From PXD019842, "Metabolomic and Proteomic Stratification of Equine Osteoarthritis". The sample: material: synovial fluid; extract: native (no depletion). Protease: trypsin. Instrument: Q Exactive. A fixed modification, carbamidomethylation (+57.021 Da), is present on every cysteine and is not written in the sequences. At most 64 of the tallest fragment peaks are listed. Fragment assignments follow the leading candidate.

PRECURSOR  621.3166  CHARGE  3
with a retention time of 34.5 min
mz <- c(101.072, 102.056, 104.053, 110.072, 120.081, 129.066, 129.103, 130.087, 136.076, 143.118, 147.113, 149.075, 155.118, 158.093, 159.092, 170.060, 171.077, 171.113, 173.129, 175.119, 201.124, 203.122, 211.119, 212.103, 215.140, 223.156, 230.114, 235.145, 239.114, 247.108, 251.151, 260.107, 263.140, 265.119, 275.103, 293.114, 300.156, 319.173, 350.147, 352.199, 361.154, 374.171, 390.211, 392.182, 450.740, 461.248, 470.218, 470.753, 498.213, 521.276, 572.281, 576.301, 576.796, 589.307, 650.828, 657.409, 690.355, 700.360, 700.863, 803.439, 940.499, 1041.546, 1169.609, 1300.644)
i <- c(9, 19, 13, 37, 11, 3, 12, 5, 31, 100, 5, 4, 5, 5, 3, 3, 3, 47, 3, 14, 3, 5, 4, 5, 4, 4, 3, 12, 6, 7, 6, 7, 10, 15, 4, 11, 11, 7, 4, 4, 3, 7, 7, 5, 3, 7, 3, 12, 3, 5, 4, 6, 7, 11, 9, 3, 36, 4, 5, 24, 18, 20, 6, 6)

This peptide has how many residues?
Length: 17 residues.

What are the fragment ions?
y1 +R 175.119 | y3 +GS 319.173 | y4 +A 390.211 | y5 +A 461.248 | y6 +Q 589.307 | y7 +T 690.355 | y8 +L 803.439 | y9 +H 940.499 | y9++ 470.753 | y10 +T 1041.546 | y10++ 521.276 | y11 +Q 1169.609 | y12 +M 1300.644 | y12++ 650.828 | y13++ +V 700.360 | b2 +GL 171.113 | b3 +E 300.156 | y1-NH3 158.093 | y6-NH3 572.281 | y11-H2O++ 576.301 | y11-NH3++ 576.796 | a2 143.118 | int(AG) 129.066 | int(TH-CO) 211.119 | int(QT-H2O) 212.103 | int(LT) 215.140 | int(HL-CO) 223.156 | int(QT) 230.114 | int(YV-CO) 235.145 | int(TH) 239.114 | int(HL) 251.151 | int(MQ) 260.107 | int(YV) 263.140 | int(EY-CO) 265.119 | int(EY-H2O) 275.103 | int(EY) 293.114 | int(THL) 352.199 | int(MQT) 361.154 | int(EYV-H2O) 374.171 | int(EYV) 392.182 | int(MQTH) 498.213 | immonium Q 101.072 | immonium E 102.056 | immonium M 104.053 | immonium H 110.072 | immonium Y 136.076 | y13++ M+1 700.863

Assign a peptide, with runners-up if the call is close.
{"GLEYVMQTHLTQAAGSR": "secure, 99%"}

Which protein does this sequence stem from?
Collagen alpha-3(VI) chain (COL6A3, A0A5F5PTP6), residues 227 to 243.

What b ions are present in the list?
b2 and b3.

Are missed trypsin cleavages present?
No, none.

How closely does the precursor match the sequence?
Expected m/z 621.3124; deviation +6.8 ppm.